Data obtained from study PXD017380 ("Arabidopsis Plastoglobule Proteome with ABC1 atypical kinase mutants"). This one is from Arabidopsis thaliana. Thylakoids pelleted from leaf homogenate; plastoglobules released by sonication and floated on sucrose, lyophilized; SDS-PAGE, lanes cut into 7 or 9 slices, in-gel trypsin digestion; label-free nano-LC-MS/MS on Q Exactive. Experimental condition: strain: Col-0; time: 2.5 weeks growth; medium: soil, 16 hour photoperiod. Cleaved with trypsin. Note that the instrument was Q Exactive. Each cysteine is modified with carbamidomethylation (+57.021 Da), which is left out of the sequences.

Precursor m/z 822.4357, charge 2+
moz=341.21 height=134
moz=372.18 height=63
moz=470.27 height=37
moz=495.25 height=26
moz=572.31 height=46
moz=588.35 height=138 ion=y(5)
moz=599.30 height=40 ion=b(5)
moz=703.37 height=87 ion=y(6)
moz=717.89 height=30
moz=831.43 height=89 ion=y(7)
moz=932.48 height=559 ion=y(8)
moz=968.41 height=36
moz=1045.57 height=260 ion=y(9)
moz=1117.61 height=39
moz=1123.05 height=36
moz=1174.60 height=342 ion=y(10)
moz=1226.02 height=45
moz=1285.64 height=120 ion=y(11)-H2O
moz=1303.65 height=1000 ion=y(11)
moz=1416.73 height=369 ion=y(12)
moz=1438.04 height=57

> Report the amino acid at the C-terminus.
The residue is arginine (R).

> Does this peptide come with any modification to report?
Modifications to report: none.

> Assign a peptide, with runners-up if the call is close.
NLIEEITQDSVNLR (very strong, 99%)

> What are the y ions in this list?
y5, y6, y7, y8, y9, y10, y11 and y12.

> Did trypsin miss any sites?
No, none.

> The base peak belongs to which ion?
The ion at m/z 1303.65 is y(11), corresponding to the last 11 residues (EEITQDSVNLR), charge 1+.